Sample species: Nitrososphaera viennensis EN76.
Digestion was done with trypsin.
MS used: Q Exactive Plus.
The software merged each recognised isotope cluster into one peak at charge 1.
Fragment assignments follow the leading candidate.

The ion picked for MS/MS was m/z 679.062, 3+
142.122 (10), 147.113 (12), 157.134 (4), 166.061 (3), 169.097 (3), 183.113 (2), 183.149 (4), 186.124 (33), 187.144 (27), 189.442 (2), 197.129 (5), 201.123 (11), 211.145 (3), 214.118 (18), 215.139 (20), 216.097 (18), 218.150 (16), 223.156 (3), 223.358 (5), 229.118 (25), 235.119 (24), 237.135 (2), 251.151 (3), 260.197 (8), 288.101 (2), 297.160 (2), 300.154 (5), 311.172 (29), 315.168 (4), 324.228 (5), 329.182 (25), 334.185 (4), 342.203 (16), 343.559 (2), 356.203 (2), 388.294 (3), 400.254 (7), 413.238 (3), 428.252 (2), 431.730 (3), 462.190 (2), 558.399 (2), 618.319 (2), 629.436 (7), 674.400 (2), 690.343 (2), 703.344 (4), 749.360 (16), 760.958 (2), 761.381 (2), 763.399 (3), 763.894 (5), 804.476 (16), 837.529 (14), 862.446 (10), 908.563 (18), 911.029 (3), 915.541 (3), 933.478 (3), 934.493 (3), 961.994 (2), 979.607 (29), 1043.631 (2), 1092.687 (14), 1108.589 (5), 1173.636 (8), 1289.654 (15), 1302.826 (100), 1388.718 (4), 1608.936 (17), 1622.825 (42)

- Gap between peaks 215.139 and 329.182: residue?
  The step is 114.043; asparagine (N) has residue mass 114.043 and matches it.

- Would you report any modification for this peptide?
  Negative.

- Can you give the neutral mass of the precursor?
  First m/z − 1.00728, then × 3: 2034.164 Da.

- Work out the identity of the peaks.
  1302.826 is y13, 186.124 is internal-NV-CO, 311.172 is b3-H2O, 979.607 is y10, 187.144 is a2, 329.182 is b3, 215.139 is b2, 908.563 is y9, 214.118 is internal-NV, 216.097 is internal-TN, 804.476 is y16 2+, 837.529 is y8, 1092.687 is y11, 147.113 is y1, 260.197 is y2, 400.254 is a4, 629.436 is y6, 324.228 is internal-PLL, 197.129 is b2-H2O, 1388.718 is b14-H2O, 183.149 is internal-PL-CO, 315.168 is internal-TNV, 211.145 is internal-PL, 388.294 is y3, 911.029 is y18 2+, 760.958 is y15 2+, 558.399 is y5, 428.252 is b4

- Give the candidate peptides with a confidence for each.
  ITNVSSMPLLAAHAAGLKLK
Confidence: 99%

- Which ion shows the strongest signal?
  You are looking at y13 at m/z 1302.826, which corresponds to the last 13 residues (PLLAAHAAGLKLK), charge 1+.

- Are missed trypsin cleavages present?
  1 found, after K18.